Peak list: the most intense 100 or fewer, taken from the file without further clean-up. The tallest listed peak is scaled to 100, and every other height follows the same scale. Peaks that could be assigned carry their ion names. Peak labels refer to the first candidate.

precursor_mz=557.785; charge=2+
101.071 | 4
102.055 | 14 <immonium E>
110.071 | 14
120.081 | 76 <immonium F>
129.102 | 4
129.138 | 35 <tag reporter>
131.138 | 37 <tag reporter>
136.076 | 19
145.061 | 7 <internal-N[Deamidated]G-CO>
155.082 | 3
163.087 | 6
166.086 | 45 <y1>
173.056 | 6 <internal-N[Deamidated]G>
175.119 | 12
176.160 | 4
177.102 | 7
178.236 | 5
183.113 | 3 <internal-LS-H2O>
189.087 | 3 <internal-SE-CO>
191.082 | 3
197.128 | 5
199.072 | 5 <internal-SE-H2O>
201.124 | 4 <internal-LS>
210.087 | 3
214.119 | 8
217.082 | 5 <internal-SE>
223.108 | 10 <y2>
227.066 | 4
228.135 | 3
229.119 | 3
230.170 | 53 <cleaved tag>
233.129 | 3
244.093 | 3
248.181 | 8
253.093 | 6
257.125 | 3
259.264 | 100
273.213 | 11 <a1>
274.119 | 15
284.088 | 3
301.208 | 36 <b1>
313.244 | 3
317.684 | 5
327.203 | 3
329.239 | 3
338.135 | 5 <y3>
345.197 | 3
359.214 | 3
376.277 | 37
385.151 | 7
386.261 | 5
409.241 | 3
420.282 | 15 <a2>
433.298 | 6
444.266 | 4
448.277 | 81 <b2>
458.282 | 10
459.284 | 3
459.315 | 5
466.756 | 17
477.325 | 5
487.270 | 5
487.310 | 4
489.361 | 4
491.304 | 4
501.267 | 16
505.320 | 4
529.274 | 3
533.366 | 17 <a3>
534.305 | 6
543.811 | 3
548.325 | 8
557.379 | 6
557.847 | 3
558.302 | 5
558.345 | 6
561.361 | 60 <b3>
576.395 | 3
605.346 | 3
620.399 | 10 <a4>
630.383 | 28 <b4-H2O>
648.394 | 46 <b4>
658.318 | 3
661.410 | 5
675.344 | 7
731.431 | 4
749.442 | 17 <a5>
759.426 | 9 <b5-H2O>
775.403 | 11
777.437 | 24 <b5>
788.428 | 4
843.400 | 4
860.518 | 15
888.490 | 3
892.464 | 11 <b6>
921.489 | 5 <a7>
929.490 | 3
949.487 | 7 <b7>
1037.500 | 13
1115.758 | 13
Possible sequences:
1. [TMT6plex]-AFLSEN[Deamidated]GF | very strong, 99%
Mods: a TMT 6/10/11-plex tag on the N-terminus and deamidation on N6
Elemental formula: C49[13C]4H76N9[15N]O16
Calculated monoisotopic mass: 1113.5545 Da
Matched intensity: 56%
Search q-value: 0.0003
Protein match: Riboflavin synthase (ribE, P16440)
Organism: Bacillus subtilis
Observed mass: 1113.555 Da

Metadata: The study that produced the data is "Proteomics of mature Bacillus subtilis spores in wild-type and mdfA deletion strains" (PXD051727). Sampled organism(s): Bacillus subtilis PY79. Conditions of this sample: strain: PY79; material: mature spores; extract: high pH reversed-phase peptide fraction; fraction: 2. Proteins were digested with trypsin. Source instrument: Orbitrap Fusion.